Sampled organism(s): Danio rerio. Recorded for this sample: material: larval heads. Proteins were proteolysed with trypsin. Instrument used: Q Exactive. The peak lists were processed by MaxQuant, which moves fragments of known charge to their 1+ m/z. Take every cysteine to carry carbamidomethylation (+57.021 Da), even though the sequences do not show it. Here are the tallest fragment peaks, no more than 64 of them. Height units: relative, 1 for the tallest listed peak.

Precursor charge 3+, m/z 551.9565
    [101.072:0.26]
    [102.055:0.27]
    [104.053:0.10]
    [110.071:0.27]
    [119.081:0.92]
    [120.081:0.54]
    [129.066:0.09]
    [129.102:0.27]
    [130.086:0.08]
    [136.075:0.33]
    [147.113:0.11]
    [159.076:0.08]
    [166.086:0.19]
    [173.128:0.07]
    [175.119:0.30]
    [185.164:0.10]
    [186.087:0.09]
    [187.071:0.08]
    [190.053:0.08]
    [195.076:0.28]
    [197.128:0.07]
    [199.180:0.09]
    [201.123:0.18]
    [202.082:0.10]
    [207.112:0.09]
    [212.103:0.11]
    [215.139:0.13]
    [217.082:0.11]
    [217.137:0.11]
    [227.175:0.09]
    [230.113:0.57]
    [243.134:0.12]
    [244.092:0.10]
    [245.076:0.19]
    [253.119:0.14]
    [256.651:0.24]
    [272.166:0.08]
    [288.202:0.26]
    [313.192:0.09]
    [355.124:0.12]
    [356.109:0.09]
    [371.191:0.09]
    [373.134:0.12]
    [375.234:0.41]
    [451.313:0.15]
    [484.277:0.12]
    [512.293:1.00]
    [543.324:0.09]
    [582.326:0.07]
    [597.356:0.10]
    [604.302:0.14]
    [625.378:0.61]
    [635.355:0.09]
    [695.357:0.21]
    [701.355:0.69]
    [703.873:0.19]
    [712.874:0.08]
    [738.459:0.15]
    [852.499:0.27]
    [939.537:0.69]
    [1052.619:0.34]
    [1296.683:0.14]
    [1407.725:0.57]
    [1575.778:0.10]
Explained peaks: y1 +R = 175.119, y2 +L = 288.202, y3 +S = 375.234, y4 +H = 512.293, y4++ = 256.651, y5 +I = 625.378, y5++ = 313.192, y6 +L = 738.459, y7 +N = 852.499, y8 +S = 939.537, y9 +L = 1052.619, y11 +DE = 1296.683, y12++ +Q = 712.874, b2 +TQ = 230.113, y10-H2O++ = 582.326, y12-NH3 = 1407.725, y12-H2O++ = 703.873, b2-H2O = 212.103, LS-CO internal = 173.128, LI-CO internal = 199.180, LS internal = 201.123, SN internal = 202.082, EL-CO internal = 215.139, DE-CO internal = 217.082, LI internal = 227.175, EL internal = 243.134, QD internal = 244.092, DE internal = 245.076, QDE-H2O internal = 355.124, QDE internal = 373.134, Imm-Q = 101.072, Imm-E = 102.055, Imm-H = 110.071
Likeliest peptide: TQQDELSNLIHSLR, 99%
Mods: none | Precursor mass error: -0.3 ppm | Share of listed intensity explained: 59% | Bonds covered: 11 of 13 | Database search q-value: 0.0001 | Source protein: Coiled-coil domain-containing 51 (ccdc51, F1QRW6) | Protein positions: 260-273 | Protein's organism: Danio rerio | Precursor neutral mass: 1652.848 Da | Order taken from the database: T1-Q2, D4-E5